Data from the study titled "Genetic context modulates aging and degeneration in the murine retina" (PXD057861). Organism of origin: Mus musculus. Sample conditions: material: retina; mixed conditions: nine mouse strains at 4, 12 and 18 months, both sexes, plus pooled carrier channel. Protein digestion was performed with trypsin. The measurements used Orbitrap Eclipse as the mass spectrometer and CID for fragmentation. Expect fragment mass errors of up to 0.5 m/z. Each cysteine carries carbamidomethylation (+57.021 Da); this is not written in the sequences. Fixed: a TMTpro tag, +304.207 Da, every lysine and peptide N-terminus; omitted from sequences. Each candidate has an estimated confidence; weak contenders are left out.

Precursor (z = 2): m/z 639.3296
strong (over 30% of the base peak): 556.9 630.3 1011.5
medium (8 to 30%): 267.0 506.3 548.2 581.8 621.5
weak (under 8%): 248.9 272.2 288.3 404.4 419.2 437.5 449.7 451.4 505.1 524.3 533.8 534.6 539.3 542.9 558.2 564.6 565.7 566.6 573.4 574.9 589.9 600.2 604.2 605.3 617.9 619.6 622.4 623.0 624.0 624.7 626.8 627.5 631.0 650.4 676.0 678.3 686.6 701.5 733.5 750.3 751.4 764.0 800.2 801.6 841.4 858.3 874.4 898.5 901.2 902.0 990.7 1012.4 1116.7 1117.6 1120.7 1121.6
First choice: VCNYGLTF - 99%
PTMs: only the fixed ones | Formula: C52[13C]7H89N11[15N]2O16S | Precursor error: -0.0 ppm | Bond coverage: 5 of 7 | Protein match: Non-selective voltage-gated ion channel VDAC3 (Vdac3, Q60931) | Position in protein: 64-71 | Specificity: one end was not made by the enzyme | Order taken from the database: C2-N3, T7-F8
Marked peaks:
  267.0 y2
  600.2 y5
  874.4 y7
  404.4 b1
  678.3 b3
  841.4 b4
  898.5 b5
  1011.5 b6
  630.3 p-H2O++
  1012.4 b6 isotope